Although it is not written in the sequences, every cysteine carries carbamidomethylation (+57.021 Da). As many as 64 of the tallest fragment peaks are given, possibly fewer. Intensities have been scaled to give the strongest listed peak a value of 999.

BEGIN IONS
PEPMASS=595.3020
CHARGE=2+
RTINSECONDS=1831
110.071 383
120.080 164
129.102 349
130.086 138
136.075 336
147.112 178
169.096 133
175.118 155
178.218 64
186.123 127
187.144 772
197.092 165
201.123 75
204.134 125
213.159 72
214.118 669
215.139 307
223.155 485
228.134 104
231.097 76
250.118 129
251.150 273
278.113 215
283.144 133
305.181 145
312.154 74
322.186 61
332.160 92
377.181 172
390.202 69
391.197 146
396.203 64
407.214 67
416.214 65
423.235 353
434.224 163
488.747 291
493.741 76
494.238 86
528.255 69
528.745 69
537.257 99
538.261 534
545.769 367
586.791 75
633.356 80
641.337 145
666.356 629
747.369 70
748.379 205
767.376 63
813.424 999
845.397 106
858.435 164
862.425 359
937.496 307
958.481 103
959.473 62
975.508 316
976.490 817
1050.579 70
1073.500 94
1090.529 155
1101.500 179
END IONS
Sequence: VNYFKDTFR (confident, 99%)
PTMs: none | Formula: C56H80N14O15 | Calculated mass: 1188.5928 Da | Precursor error: -2.8 ppm | Bond coverage: 8 of 8 | Protein match: VWFA domain-containing protein (Fjoh_0716, A5FM24) | Protein positions: 253-261 | Observed mass: 1188.589 Da
Annotation: 175.118 (y1), 322.186 (y2), 423.235 (y3), 538.261 (y4), 666.356 (y5), 813.424 (y6), 407.214 (y6++), 976.490 (y7), 488.747 (y7++), 1090.529 (y8), 545.769 (y8++), 214.118 (b2), 377.181 (b3), 767.376 (b6), 958.481 (y7-H2O), 1073.500 (y8-NH3), 537.257 (y8-NH3++), 197.092 (b2-NH3), 186.123 (a2), 586.791 (p-NH3++), 250.118 (internal NY-CO), 278.113 (internal NY), 391.197 (internal FKD), 120.080 (immonium F), 136.075 (immonium Y)
Likely interfering peptide: HIYNLIETGK, 2+, precursor 594.32. Ions: 147.112 (y1), 204.134 (y2), 251.150 (b2), 305.181 (y3), 434.224 (y4), 528.255 (b4), 641.337 (b5), 937.496 (y8), 1050.579 (y9)

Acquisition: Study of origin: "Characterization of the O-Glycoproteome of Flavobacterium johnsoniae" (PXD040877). Source organism: Flavobacterium johnsoniae UW101. Cells fractionated into membrane, soluble and culture fluid; SDS-PAGE, 12 gel bands excised, in-gel trypsin digestion; label-free LC-MS/MS on Orbitrap Fusion Lumos. Experimental condition: strain: UW101; extract: SDS-PAGE gel bands, trypsin digest. The peptides result from digestion with trypsin. Instrument: Orbitrap Fusion Lumos.